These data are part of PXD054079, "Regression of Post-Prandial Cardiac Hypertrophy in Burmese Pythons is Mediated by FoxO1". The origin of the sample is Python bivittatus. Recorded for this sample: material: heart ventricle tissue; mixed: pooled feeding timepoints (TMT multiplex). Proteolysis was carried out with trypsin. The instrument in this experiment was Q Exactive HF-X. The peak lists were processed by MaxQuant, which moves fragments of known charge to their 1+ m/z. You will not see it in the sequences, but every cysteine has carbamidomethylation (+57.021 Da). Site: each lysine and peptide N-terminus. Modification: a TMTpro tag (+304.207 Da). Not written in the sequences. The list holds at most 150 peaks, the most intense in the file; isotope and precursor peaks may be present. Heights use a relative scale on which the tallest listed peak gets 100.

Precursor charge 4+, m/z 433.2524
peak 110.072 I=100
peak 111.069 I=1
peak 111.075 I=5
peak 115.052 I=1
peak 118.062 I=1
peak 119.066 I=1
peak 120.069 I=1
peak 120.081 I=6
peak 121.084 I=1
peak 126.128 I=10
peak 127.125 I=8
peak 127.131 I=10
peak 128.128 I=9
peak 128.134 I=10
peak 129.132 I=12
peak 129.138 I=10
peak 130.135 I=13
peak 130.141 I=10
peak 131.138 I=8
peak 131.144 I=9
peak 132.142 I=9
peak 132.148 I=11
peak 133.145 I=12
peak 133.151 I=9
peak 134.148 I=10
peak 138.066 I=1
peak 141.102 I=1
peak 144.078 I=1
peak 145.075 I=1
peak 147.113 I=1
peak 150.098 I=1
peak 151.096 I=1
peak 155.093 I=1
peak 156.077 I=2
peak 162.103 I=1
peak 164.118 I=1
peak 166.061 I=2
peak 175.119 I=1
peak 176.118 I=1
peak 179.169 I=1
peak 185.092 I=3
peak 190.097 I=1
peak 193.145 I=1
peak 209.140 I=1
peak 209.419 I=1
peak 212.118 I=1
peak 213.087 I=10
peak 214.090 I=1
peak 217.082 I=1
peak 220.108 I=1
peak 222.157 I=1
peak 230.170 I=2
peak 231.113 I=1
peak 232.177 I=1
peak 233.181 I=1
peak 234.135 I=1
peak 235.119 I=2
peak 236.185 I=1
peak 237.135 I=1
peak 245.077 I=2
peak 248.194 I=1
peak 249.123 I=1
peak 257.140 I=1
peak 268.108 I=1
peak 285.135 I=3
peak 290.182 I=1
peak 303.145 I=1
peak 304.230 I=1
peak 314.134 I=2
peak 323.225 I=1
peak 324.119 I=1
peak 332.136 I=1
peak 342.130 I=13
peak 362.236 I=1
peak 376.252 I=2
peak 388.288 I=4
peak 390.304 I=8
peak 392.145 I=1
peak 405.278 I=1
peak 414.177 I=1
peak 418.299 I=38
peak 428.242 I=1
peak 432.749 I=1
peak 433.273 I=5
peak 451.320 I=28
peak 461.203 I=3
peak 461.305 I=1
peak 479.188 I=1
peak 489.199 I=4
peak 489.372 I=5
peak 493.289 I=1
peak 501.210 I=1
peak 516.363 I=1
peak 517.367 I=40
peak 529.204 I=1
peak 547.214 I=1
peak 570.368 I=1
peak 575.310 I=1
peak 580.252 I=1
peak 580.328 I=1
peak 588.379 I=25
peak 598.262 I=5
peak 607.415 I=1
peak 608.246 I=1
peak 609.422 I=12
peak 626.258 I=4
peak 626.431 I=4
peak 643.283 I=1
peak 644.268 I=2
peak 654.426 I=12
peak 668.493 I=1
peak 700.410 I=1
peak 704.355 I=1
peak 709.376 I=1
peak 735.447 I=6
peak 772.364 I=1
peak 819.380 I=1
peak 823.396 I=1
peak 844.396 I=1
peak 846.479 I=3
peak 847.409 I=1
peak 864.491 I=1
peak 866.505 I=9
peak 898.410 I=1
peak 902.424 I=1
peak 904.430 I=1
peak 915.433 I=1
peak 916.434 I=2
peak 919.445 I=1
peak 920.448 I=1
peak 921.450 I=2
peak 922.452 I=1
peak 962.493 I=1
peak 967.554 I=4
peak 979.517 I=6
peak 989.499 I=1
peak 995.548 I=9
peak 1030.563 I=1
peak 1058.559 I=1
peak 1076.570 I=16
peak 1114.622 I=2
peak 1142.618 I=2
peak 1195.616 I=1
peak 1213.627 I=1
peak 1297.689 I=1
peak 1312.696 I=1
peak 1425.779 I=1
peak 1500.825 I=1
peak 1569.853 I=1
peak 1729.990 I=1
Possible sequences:
1. LVHPDEFHK	high, 99%
Modified residues: only the fixed ones; Formula: C68[13C]14H126N16[15N]4O20; Monoisotopic mass: 1728.9808 Da; Mass error: -0.2 ppm; Cleavages seen: 8 of 8; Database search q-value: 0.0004; Protein match: Myotilin isoform X1 (MYOT, A0A9F2NW81)
Peak labels:
  110.07 H immonium
  517.37 b2
  418.30 b1
  451.32 y1
  588.38 y2
  1076.57 y6
  342.13 internal-PDE
  130.14 reporter ion
  654.43 b3
  133.15 reporter ion
  129.13 reporter ion
  132.15 reporter ion
  128.13 reporter ion
  127.13 reporter ion
  129.14 reporter ion
  130.14 reporter ion
  134.15 reporter ion
  126.13 reporter ion
  213.09 internal-PD
  133.15 reporter ion
  131.14 reporter ion
  132.14 reporter ion
  128.13 reporter ion
  866.51 b5
  995.55 b6
  127.13 reporter ion
  390.30 a1
  131.14 reporter ion
  735.45 y3
  979.52 y5
  120.08 F immonium
  111.08 H immonium isotope
  489.37 a2
  626.26 internal-PDEFH
  626.43 a3
  967.55 a6
  489.20 internal-PDEF
  846.48 y4-H2O
  185.09 internal-PD-CO
  285.14 internal-FH
  1114.62 a7
  235.12 internal-HP
  1142.62 b7
  245.08 internal-DE
  570.37 y2-H2O
  257.14 internal-FH-CO
  237.14 internal-VH
  1213.63 y7
  1195.62 y7-H2O
  1729.99 prec
  414.18 internal-EFH
  1058.56 y6-H2O
  392.15 internal-DEF
  214.09 internal-PD isotope
  209.14 internal-VH-CO
  864.49 y4
  529.20 internal-DEFH
  479.19 internal-HPDE
  324.12 internal-PDE-H2O
  217.08 internal-DE-CO
  1312.70 y8
  121.08 F immonium isotope
  962.49 y5-NH3